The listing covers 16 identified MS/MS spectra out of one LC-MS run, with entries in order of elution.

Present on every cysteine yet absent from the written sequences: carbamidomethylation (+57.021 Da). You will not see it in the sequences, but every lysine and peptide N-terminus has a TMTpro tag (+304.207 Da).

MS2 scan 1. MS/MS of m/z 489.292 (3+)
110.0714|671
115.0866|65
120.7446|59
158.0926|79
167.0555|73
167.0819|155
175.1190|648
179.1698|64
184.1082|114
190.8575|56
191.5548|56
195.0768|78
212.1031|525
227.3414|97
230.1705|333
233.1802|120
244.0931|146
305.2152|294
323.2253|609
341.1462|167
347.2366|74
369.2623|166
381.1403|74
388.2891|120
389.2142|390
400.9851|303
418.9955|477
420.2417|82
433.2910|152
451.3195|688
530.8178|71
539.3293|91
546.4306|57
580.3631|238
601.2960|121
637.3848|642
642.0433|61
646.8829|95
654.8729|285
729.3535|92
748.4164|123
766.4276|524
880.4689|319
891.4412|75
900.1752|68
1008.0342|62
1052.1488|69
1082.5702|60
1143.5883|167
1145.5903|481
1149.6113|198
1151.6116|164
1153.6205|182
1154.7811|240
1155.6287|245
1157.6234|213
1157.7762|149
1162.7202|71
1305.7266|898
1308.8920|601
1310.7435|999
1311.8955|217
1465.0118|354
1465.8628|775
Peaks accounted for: 1465.8628 [p], 175.1190 [y1], 389.2142 [y3], 305.2152 [intact tag], 369.2623 [b1^2], 433.2910 [b2^2], 601.2960 [y5], 729.3535 [y6], 539.3293 [b4^2], 158.0926 [y1-17], 530.8178 [b4-17^2]
Putative IDs:
* KQPDVDR [fairly confident]
Calculated mass: 1464.8546 Da

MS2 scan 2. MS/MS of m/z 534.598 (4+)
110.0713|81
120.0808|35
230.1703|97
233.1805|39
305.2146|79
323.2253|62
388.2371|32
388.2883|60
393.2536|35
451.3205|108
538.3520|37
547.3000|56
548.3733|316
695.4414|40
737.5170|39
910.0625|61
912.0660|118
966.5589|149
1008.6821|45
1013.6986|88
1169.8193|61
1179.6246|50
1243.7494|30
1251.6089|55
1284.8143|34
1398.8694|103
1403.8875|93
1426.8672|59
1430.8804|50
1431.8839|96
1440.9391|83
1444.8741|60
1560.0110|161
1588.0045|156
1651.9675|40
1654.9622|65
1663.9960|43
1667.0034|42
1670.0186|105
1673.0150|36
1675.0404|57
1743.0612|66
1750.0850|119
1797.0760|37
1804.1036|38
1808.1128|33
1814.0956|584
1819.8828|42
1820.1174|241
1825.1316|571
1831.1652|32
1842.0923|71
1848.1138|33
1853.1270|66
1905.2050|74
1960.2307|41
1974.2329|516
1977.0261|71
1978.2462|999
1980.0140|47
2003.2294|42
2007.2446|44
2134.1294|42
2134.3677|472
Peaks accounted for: 548.3733 [y2], 1560.0110 [a6], 1588.0045 [b6], 966.5589 [y6], 451.3205 [y1], 1398.8694 [y7], 1440.9391 [b5], 305.2146 [intact tag], 1169.8193 [b2], 695.4414 [y3], 737.5170 [b1], 120.0808 [immonium F]
Putative IDs:
* KKPSSFPK [fairly confident]
Calculated mass: 2134.3620 Da

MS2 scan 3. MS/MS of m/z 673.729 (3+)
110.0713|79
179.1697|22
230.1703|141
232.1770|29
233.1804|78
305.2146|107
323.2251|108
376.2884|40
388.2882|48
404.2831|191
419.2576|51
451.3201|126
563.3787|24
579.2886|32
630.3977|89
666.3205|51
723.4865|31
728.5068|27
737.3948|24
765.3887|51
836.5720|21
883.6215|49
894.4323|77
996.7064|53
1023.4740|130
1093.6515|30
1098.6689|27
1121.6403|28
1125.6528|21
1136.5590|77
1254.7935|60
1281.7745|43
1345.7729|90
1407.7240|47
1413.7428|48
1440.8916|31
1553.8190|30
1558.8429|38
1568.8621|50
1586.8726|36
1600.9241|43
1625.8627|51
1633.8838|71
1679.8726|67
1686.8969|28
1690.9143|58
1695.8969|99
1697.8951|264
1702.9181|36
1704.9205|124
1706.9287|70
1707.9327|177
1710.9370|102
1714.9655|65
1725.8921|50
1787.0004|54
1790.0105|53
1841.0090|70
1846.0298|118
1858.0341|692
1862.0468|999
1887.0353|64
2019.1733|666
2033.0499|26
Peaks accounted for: 2019.1733 [p], 1023.4740 [b6], 451.3201 [y1], 305.2146 [intact tag], 894.4323 [b5], 1136.5590 [b7], 1254.7935 [y5], 996.7064 [y3], 765.3887 [b4], 666.3205 [b3], 419.2576 [b1], 1568.8621 [b8], 883.6215 [y2], 1600.9241 [y8], 579.2886 [b2], 1440.8916 [y7], 737.3948 [a4], 563.3787 [y4^2]
Putative IDs:
* NCSVEEIKK [fairly confident]
Calculated mass: 2018.1652 Da

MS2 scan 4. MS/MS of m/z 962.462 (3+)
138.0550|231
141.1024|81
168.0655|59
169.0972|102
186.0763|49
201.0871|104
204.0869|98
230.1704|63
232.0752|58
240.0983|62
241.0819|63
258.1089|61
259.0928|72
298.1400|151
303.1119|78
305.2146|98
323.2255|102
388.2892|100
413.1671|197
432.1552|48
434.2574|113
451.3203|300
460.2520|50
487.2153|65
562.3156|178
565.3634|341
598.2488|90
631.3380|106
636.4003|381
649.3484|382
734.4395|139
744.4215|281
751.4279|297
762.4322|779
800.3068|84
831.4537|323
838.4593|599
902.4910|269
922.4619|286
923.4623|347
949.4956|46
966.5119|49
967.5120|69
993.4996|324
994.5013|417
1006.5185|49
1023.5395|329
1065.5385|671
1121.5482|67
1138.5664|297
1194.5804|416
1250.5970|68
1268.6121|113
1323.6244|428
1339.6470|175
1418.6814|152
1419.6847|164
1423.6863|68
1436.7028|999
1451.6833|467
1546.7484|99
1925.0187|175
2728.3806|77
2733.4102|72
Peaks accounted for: 762.4322 [b4], 838.4593 [y5], 649.3484 [b3], 636.4003 [y3], 565.3634 [y2], 1023.5395 [y7], 993.4996 [b6], 451.3203 [y1], 751.4279 [y4], 1138.5664 [y8], 922.4619 [b5], 744.4215 [b4-18], 413.1671 [int PAED], 562.3156 [b2], 1419.6847 [y11-17 iso1], 1418.6814 [y11-17], 298.1400 [int PAE], 734.4395 [a4], 434.2574 [b1], 631.3380 [b3-18], 201.0871 [int AE], 169.0972 [int PA], 305.2146 [intact tag], 598.2488 [int PAEDGQ], 141.1024 [int PA-28], 303.1119 [int CAA], 259.0928 [int EE], 1121.5482 [y8-17], 241.0819 [int EE-18], 240.0983 [int EQ-18], 258.1089 [int EQ], 232.0752 [int CA], 1006.5185 [y7-17], 966.5119 [y6], 432.1552 [int CAAE], 949.4956 [y6-17]
Putative IDs:
* EQSICAAEEQPAEDGQSDANK [confident]
Calculated mass: 2884.3642 Da

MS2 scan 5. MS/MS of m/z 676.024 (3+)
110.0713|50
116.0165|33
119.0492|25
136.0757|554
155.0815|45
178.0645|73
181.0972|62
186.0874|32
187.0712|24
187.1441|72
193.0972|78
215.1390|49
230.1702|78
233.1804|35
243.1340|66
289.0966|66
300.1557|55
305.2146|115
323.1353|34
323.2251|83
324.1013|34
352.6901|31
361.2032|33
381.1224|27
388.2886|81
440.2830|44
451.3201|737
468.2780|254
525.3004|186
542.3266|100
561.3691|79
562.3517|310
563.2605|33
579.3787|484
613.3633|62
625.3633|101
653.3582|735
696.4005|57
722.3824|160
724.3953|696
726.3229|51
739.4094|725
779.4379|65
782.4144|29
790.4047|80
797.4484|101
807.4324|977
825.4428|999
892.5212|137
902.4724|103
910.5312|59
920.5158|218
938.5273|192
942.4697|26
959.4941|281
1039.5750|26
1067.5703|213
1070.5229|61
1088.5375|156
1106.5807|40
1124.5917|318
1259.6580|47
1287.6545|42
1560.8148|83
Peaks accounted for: 825.4428 [b5], 807.4324 [b5-18], 451.3201 [y1], 653.3582 [b3], 739.4094 [y3], 724.3953 [b4], 136.0757 [immonium Y], 579.3787 [y2], 1124.5917 [b8], 562.3517 [y2-17], 959.4941 [y5], 468.2780 [b1], 920.5158 [b6-18], 1067.5703 [b7], 938.5273 [b6], 525.3004 [b2], 722.3824 [y3-17], 1088.5375 [y6], 305.2146 [intact tag], 902.4724 [y4], 797.4484 [a5], 625.3633 [a3], 561.3691 [y2-18], 187.1441 [int TI-28], 289.0966 [int CQ], 243.1340 [int IE], 1070.5229 [y6-18], 910.5312 [a6], 696.4005 [a4], 300.1557 [int IEG], 215.1390 [int TI], 1259.6580 [a9], 440.2830 [a1], 1287.6545 [b9], 1106.5807 [b8-18], 324.1013 [int YC], 186.0874 [int GQ], 381.1224 [int GYC], 942.4697 [y5-17], 1039.5750 [a7], 187.0712 [int EG]
Putative IDs:
* YGQATIEGYCQK [confident]
Calculated mass: 2025.0487 Da

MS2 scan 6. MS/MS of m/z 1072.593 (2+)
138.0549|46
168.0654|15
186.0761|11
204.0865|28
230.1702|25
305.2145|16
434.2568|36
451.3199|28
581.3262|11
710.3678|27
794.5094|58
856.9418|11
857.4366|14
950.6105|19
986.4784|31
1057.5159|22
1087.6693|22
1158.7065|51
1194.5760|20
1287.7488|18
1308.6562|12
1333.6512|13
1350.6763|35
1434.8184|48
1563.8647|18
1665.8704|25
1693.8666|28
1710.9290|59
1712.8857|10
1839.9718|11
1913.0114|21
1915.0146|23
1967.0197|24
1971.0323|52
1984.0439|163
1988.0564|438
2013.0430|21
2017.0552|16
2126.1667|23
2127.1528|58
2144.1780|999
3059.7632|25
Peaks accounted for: 2144.1780 [p], 1710.9290 [y11], 794.5094 [y4], 1158.7065 [y7], 1434.8184 [y9], 434.2568 [b1], 1350.6763 [b8], 986.4784 [b5], 451.3199 [y1], 1693.8666 [b11], 710.3678 [b3], 1665.8704 [a11], 1087.6693 [y6], 1057.5159 [b6], 1194.5760 [b7], 950.6105 [y5], 1563.8647 [y10], 1287.7488 [y8], 305.2145 [intact tag], 857.4366 [b4], 1333.6512 [b8-17], 581.3262 [b2]
Putative IDs:
* EFEFEAHRPFVK [confident]
Calculated mass: 2143.1712 Da

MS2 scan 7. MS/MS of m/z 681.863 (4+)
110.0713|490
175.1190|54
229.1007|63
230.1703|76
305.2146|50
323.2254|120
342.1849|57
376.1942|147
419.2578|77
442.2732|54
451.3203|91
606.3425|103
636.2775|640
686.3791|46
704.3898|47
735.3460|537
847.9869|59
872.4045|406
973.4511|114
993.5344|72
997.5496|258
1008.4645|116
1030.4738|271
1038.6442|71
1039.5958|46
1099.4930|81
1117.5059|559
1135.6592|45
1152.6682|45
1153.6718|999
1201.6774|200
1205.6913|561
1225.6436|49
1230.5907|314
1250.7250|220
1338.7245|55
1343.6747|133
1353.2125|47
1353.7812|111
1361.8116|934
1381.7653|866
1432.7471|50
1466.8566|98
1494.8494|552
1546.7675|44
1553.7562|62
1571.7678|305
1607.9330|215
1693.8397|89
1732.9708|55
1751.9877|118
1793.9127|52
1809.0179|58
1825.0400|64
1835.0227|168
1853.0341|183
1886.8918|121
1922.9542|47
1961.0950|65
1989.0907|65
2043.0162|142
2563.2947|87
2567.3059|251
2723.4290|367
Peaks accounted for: 1153.6718 [b5], 1381.7653 [b7], 636.2775 [y6], 1117.5059 [y11], 1494.8494 [b8], 735.3460 [y7], 110.0713 [immonium H], 872.4045 [y8], 1230.5907 [y12], 1571.7678 [y15], 1030.4738 [y10], 1250.7250 [b6], 1607.9330 [b9], 1853.0341 [b12], 1835.0227 [b12-18], 376.1942 [y4], 1343.6747 [y13], 1751.9877 [b11], 973.4511 [y9], 606.3425 [b3], 1466.8566 [a8], 1099.4930 [y11-18], 1038.6442 [b4], 1825.0400 [a12], 229.1007 [int PM], 1553.7562 [y15-18], 847.9869 [b10^2], 342.1849 [int PML], 175.1190 [y1], 305.2146 [intact tag], 1135.6592 [b5-18]
Putative IDs:
* SVDKDPMLLSGTHVMEGSGR [confident]
Calculated mass: 2723.4232 Da

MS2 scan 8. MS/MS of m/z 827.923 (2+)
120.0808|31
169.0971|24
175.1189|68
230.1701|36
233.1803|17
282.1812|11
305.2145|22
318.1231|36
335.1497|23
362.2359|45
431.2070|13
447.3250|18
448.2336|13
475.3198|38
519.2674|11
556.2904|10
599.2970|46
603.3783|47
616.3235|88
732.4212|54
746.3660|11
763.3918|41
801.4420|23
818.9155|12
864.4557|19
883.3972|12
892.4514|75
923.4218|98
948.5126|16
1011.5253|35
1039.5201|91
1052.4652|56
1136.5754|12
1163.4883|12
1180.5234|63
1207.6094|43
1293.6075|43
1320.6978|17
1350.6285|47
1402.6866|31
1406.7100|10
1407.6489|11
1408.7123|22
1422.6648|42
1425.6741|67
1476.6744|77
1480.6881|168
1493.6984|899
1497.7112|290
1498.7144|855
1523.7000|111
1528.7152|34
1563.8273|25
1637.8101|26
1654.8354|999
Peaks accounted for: 1654.8354 [p], 923.4218 [y7], 1039.5201 [b6], 616.3235 [y5], 892.4514 [b5], 175.1189 [y1], 1180.5234 [y9], 1052.4652 [y8], 732.4212 [b4], 603.3783 [b3], 599.2970 [y5-17], 362.2359 [b1], 1293.6075 [y10], 1207.6094 [b8], 763.3918 [y6], 475.3198 [b2], 318.1231 [y2-17], 1011.5253 [a6], 120.0808 [immonium F], 335.1497 [y2], 305.2145 [intact tag], 864.4557 [a5], 447.3250 [a2], 1320.6978 [b9], 448.2336 [y3], 431.2070 [y3-17], 1136.5754 [b7], 818.9155 [p-18^2], 1163.4883 [y9-17], 746.3660 [y6-17], 282.1812 [int PAI], 519.2674 [y4]
Putative IDs:
* GLQECFPAICR [confident]
Calculated mass: 1653.8292 Da

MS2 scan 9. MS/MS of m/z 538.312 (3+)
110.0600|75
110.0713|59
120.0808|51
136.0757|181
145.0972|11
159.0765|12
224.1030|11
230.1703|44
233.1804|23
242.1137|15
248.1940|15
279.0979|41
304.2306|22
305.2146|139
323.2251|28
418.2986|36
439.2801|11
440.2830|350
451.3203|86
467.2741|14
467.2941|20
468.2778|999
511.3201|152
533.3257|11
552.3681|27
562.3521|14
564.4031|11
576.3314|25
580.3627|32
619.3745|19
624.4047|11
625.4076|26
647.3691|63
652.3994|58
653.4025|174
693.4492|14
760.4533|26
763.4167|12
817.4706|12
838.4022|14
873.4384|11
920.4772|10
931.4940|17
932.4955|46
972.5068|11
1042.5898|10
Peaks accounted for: 305.2146 [intact tag], 451.3203 [y1], 647.3691 [b4], 580.3627 [y2], 760.4533 [b5], 576.3314 [b3], 619.3745 [a4], 562.3521 [y2-18], 693.4492 [y3], 920.4772 [b6]
Putative IDs:
* VDGALCLEK [fairly confident]
Calculated mass: 1611.9151 Da

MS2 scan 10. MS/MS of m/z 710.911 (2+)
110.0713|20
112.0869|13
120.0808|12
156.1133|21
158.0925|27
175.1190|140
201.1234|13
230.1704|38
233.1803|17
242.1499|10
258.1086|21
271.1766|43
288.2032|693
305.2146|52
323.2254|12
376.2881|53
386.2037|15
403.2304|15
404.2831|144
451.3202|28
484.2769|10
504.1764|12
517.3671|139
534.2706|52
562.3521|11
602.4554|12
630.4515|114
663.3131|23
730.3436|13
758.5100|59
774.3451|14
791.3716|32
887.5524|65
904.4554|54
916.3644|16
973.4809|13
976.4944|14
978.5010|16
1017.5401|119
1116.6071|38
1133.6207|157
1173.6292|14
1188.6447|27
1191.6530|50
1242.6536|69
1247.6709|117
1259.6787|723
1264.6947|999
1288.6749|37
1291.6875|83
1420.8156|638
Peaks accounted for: 288.2032 [y2], 1420.8156 [p], 1133.6207 [b7], 404.2831 [b1], 175.1190 [y1], 517.3671 [b2], 1017.5401 [y8], 630.4515 [b3], 887.5524 [b5], 758.5100 [b4], 904.4554 [y7], 376.2881 [a1], 305.2146 [intact tag], 534.2706 [y4], 271.1766 [y2-17], 791.3716 [y6], 158.0925 [y1-17], 663.3131 [y5], 403.2304 [y3], 386.2037 [y3-17], 774.3451 [y6-17], 112.0869 [immonium R-17], 504.1764 [int QEMD], 602.4554 [a3], 484.2769 [int LIQE]
Putative IDs:
* VLIQEMDLR [confident]
Calculated mass: 1419.8080 Da

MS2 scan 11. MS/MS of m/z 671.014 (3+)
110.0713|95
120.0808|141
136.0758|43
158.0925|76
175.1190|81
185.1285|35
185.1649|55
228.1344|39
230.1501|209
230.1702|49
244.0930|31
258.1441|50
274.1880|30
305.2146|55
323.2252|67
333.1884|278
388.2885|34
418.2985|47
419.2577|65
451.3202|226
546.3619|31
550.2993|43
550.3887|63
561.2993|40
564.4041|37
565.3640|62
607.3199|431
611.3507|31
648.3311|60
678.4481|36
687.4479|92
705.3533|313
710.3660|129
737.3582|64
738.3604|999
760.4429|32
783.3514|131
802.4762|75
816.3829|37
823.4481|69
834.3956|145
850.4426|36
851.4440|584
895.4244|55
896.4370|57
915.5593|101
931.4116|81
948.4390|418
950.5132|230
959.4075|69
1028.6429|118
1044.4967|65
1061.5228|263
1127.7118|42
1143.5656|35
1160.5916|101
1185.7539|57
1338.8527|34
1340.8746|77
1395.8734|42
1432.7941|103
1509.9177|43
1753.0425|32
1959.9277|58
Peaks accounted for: 738.3604 [b4], 851.4440 [b5], 607.3199 [b3], 948.4390 [y9], 705.3533 [y7], 333.1884 [y3], 1061.5228 [y10], 950.5132 [b6], 834.3956 [y8], 710.3660 [a4], 1160.5916 [y11], 175.1190 [y1], 931.4116 [y9-17], 158.0925 [y1-17], 823.4481 [a5], 419.2577 [b1], 1044.4967 [y10-17], 648.3311 [y6], 305.2146 [intact tag], 258.1441 [int GSL], 550.2993 [b2], 561.2993 [y5], 228.1344 [int IN], 816.3829 [y8-18], 1143.5656 [y11-17], 244.0930 [int NE]
Putative IDs:
* NMGMIVINEGSLDGTR [confident]
Calculated mass: 2010.0199 Da

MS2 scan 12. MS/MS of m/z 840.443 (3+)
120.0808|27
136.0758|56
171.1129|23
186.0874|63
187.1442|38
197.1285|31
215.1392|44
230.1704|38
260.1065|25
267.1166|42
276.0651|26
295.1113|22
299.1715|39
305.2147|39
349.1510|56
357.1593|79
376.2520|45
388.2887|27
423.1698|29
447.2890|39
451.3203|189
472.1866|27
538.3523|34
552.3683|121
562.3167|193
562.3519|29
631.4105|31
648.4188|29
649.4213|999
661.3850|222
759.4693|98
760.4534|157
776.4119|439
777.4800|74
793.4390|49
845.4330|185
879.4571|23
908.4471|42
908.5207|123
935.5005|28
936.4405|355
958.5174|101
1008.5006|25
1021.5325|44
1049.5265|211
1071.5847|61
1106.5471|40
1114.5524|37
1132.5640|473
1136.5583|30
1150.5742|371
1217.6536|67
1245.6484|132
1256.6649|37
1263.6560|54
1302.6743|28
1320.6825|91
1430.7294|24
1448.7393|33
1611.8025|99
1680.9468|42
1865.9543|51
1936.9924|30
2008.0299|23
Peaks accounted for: 649.4213 [y3], 1132.5640 [b8-18], 776.4119 [b5], 1150.5742 [b8], 936.4405 [b6], 661.3850 [b4], 1049.5265 [b7], 562.3167 [b3], 451.3203 [y1], 760.4534 [y4-17], 1245.6484 [b9-18], 908.5207 [y5], 552.3683 [y2], 1611.8025 [b12], 759.4693 [y4-18], 1320.6825 [b10], 357.1593 [int MQP], 777.4800 [y4], 186.0874 [int GQ], 1071.5847 [y6], 349.1510 [int GQY], 136.0758 [immonium Y], 1263.6560 [b9], 376.2520 [b1], 215.1392 [int LT], 1021.5325 [a7], 267.1166 [int YM-28], 908.4471 [a6], 305.2147 [intact tag], 299.1715 [int LGQ], 447.2890 [b2], 187.1442 [int LT-28], 1256.6649 [y8], 1448.7393 [b11], 197.1285 [int LT-18], 631.4105 [y3-18], 423.1698 [int QYM], 1302.6743 [b10-18], 276.0651 [int DC], 260.1065 [int MQ], 1430.7294 [b11-18], 171.1129 [int LG], 295.1113 [int YM]
Putative IDs:
* AADVDCLTLGQYMQPTK [confident]
Calculated mass: 2518.3057 Da

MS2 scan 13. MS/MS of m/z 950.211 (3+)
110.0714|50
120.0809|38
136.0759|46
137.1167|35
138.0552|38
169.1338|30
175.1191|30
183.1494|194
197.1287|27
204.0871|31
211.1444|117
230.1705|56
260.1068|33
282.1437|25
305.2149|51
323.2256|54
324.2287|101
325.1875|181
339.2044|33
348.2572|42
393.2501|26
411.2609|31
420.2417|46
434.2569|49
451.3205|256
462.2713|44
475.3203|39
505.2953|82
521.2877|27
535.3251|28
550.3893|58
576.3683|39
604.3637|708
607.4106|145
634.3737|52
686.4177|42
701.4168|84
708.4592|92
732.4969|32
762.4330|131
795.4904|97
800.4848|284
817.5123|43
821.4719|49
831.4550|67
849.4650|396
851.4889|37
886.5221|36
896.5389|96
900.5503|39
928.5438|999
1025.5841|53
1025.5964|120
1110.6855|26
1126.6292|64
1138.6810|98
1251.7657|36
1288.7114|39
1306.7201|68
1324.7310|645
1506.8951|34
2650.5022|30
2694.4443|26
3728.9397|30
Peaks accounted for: 928.5438 [b6], 604.3637 [b3], 1324.7310 [y10], 800.4848 [b5], 451.3205 [y1], 183.1494 [int PI-28], 325.1875 [int PVQ], 607.4106 [y3], 1025.5964 [b7], 211.1444 [int PI], 324.2287 [int PIL], 1138.6810 [b8], 795.4904 [y5], 896.5389 [y6], 708.4592 [y4], 701.4168 [b4], 505.2953 [b2], 1306.7201 [y10-18], 1126.6292 [y8], 550.3893 [y2], 1025.5841 [y7], 305.2149 [intact tag], 434.2569 [b1], 900.5503 [a6], 576.3683 [a3], 1251.7657 [b9], 1506.8951 [b12-18], 339.2044 [int QPI], 411.2609 [int PILS], 169.1338 [int VP-28], 535.3251 [int PVQPI], 197.1287 [int VP], 1110.6855 [a8]
Putative IDs:
* EAVPVQPILSSVPTTETSTGVK [confident]
Calculated mass: 2847.6090 Da

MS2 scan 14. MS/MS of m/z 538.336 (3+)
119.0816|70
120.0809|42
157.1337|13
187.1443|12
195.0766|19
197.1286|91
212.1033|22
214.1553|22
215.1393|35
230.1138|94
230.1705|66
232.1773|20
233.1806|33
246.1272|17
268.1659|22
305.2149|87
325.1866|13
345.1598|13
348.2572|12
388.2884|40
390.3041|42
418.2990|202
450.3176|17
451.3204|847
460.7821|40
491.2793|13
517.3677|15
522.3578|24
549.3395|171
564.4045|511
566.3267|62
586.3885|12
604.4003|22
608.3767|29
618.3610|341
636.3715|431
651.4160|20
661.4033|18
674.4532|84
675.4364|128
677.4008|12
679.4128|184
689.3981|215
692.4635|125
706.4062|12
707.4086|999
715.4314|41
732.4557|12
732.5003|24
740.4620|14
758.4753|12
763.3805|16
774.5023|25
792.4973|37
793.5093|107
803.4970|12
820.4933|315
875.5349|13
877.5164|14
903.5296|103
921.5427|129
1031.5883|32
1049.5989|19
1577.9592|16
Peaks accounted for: 707.4086 [b4], 451.3204 [y1], 564.4045 [y2], 636.3715 [b3], 618.3610 [b3-18], 820.4933 [b5], 689.3981 [b4-18], 418.2990 [b1], 679.4128 [a4], 549.3395 [b2], 921.5427 [b6], 675.4364 [y3-17], 692.4635 [y3], 793.5093 [y4], 903.5296 [b6-18], 230.1138 [int TQ], 197.1286 [int LT-18], 305.2149 [intact tag], 674.4532 [y3-18], 390.3041 [a1], 792.4973 [a5], 215.1393 [int LT], 1031.5883 [b7-18], 608.3767 [a3], 212.1033 [int TQ-18], 1049.5989 [b7], 187.1443 [int LT-28]
Putative IDs:
* LMSALTQLK [confident]
Calculated mass: 1611.9879 Da

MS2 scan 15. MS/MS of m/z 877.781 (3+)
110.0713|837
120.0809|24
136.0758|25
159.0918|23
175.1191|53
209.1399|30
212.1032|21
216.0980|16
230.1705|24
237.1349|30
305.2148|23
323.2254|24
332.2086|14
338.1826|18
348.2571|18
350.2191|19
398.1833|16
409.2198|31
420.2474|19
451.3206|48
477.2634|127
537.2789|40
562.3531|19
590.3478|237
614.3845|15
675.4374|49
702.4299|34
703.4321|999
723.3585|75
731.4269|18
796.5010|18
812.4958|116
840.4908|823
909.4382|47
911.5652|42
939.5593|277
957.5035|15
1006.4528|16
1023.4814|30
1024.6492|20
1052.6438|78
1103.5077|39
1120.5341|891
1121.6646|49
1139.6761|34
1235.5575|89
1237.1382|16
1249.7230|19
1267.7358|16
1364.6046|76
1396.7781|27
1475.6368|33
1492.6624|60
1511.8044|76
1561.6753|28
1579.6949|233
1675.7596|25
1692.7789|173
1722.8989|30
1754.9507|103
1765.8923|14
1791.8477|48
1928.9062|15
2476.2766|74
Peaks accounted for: 703.4321 [b4], 1120.5341 [y8], 110.0713 [immonium H], 840.4908 [b5], 939.5593 [b6], 590.3478 [b3], 1579.6949 [y12], 1692.7789 [y13], 477.2634 [b2], 812.4958 [a5], 1235.5575 [y9], 1052.6438 [b7], 1511.8044 [b11], 1364.6046 [y10], 723.3585 [y5], 1492.6624 [y11], 175.1191 [y1], 1121.6646 [b8-18], 675.4374 [a4], 1791.8477 [y14], 909.4382 [y6], 911.5652 [a6], 537.2789 [y4], 1103.5077 [y8-17], 1139.6761 [b8], 1475.6368 [y11-17], 409.2198 [y3], 209.1399 [int HV-28], 237.1349 [int HV], 1023.4814 [y7], 1722.8989 [b13], 1561.6753 [y12-18], 1396.7781 [b10], 1675.7596 [y13-17], 136.0758 [immonium Y], 159.0918 [immonium W], 305.2148 [intact tag], 212.1032 [int PN], 1024.6492 [a7], 350.2191 [int LHV], 562.3531 [a3], 1249.7230 [b9-18], 338.1826 [y2], 1267.7358 [b9], 398.1833 [int PNW], 216.0980 [int SQ], 1006.4528 [y7-17], 1928.9062 [y15]
Putative IDs:
* GDILHVISQEDPNWWQAYR [confident]
Calculated mass: 2630.3202 Da

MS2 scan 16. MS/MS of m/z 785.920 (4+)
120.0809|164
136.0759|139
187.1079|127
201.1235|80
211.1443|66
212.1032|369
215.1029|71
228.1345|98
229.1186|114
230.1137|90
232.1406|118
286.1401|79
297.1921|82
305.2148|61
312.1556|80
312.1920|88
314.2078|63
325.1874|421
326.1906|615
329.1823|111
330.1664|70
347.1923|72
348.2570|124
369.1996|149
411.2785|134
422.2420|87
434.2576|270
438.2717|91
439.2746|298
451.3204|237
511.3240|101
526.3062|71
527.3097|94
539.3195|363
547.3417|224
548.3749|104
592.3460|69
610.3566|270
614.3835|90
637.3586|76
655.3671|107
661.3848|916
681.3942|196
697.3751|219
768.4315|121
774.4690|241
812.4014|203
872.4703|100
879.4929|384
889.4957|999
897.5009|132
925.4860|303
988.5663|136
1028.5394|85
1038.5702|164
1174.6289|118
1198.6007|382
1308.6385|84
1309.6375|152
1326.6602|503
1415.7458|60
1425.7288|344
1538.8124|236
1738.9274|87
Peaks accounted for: 889.4957 [b5], 661.3848 [b3], 1326.6602 [y11], 1198.6007 [y10], 1425.7288 [y12], 925.4860 [y8], 434.2576 [b1], 774.4690 [b4], 1538.8124 [y13], 547.3417 [b2], 697.3751 [y6], 812.4014 [y7], 1038.5702 [y9], 1309.6375 [y11-17], 369.1996 [y3], 988.5663 [b6], 187.1079 [int DV-28], 1174.6289 [b8], 232.1406 [y2], 229.1186 [int ID], 329.1823 [int NTI], 872.4703 [b5-17], 228.1345 [int LN], 1738.9274 [y15], 1308.6385 [y11-18], 312.1556 [int ESL-18], 201.1235 [int SL], 286.1401 [int DVA], 215.1029 [int DV], 330.1664 [int ESL], 314.2078 [int SLL], 305.2148 [intact tag]
Putative IDs:
* ELNIDVADVESLLVQCILDNTIHGR [confident]
Calculated mass: 3139.6508 Da

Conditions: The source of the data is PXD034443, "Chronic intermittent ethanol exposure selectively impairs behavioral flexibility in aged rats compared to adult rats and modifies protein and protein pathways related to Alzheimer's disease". The sample was obtained from Rattus norvegicus. Sample conditions: material: hippocampus; time: young adult (8 weeks old at start); tmt mix: ethanol gavage and water gavage rats; fraction: 3. Digest: trypsin. Spectra from Q Exactive HF.